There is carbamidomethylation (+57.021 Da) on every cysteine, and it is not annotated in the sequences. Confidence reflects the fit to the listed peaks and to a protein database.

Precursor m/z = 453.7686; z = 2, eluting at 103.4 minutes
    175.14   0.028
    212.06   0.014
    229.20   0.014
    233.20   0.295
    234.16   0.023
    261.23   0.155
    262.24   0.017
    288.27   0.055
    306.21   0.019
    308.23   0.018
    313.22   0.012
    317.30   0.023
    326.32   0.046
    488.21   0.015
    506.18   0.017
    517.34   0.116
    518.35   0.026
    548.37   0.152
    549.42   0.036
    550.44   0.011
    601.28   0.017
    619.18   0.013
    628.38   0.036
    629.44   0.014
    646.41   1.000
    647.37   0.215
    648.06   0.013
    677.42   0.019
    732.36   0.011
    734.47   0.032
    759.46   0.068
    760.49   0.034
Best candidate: FLESLGIK
Probability correct: 0.99
Formula: C43H71N9O12 | Calculated monoisotopic mass: 905.5222 Da | Mass error: +0.5 ppm | Protein match: Alanine racemase (AZI85_07745, A0A150WGS2) | Protein positions: 52-59 | Species: Bdellovibrio bacteriovorus | Residues the ladder does not order: S4-L5
Peak assignments: y3 = 317.30, y5 = 517.34, y6 = 646.41, y7 = 759.46, b2 = 261.23, b6 = 647.37, b7 = 760.49, y6-H2O = 628.38, a2 = 233.20, y5 M+1 = 518.35

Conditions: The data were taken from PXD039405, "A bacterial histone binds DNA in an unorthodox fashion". Sample details: organism: Bdellovibrio bacteriovorus; material: cells; extract: sucrose gradient top fraction (soluble cytosolic proteins); method: LTQ Orbitrap Velos, CID, 120 min stepped gradient. The peptides result from digestion with trypsin. Peptide fragmentation: CID. The fragment scans are low resolution (about ±0.5 m/z).